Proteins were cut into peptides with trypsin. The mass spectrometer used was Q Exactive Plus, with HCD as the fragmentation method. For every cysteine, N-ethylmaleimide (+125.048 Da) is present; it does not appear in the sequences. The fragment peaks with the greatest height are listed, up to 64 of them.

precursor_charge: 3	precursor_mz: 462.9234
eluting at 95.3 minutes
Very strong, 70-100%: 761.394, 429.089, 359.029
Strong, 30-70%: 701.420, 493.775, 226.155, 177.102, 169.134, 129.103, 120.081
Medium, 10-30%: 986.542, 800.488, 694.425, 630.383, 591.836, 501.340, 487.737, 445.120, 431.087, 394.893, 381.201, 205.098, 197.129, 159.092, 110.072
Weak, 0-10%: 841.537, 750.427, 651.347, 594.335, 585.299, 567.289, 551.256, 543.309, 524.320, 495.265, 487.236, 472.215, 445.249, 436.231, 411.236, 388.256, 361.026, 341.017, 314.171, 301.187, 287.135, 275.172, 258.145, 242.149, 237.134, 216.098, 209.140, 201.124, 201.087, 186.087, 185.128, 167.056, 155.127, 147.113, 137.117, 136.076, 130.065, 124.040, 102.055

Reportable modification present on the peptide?
Modifications to report: none.

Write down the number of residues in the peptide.
The peptide has 12 residues.

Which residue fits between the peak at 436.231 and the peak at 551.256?
The two peaks differ by 115.025; this matches aspartate (D), residue mass 115.027.

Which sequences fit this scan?
GFPVPKPIDFNR
Est. probability: 99%

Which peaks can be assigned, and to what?
mz,ion
120.081,F immonium
177.102,a2
205.098,b2
381.201,y6++
394.893,y10+++
436.231,y3
445.249,y7++
493.775,y8++
543.309,y9++
551.256,y4
591.836,y10++
761.394,y6
986.542,y8